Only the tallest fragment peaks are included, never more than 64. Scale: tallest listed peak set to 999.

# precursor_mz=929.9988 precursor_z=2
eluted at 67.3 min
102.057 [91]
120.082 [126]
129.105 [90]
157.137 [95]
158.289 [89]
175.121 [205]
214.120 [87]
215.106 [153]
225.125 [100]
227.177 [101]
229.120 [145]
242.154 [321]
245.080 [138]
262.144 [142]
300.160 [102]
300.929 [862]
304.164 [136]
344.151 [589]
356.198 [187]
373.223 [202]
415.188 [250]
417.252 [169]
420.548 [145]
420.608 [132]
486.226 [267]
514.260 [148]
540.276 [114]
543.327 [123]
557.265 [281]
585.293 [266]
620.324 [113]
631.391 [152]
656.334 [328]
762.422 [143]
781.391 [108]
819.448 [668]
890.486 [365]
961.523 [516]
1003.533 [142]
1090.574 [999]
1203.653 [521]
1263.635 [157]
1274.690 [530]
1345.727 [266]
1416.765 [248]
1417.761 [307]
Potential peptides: {"VDEVAAAIEAAGMTIIER": "almost certain"}
PTMs: none
Monoisotopic mass: 1857.9506 Da
Error: +17.4 ppm
Cleavages seen: 15 of 17
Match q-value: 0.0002
From protein: Ribosomal protein L11 methyltransferase (prmA, A0A1D2L8J4)
Location: 281-298
Organism: Brochothrix thermosphacta
Neutral mass: 1857.983 Da
Labelled peaks: 175.121 is y1, 304.164 is y2, 417.252 is y3, 631.391 is y5, 762.422 is y6, 819.448 is y7, 890.486 is y8, 961.523 is y9, 1090.574 is y10, 1203.653 is y11, 1274.690 is y12, 1345.727 is y13, 1416.765 is y14, 215.106 is b2, 344.151 is b3, 514.260 is b5, 585.293 is b6, 656.334 is b7, 214.120 is AAA internal, 227.177 is II internal, 229.120 is EV internal, 242.154 is VAA internal, 245.080 is DE internal, 300.160 is EVA internal, 415.188 is DEVA internal, 102.057 is imm(E), 1417.761 is y14 isotope

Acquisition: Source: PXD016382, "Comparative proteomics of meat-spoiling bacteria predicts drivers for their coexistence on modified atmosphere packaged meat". Experimental condition: material: bacterial cells; medium: meat simulation medium; time: exponential growth phase. The digesting enzyme was trypsin. Acquired on Q Exactive HF-X with HCD.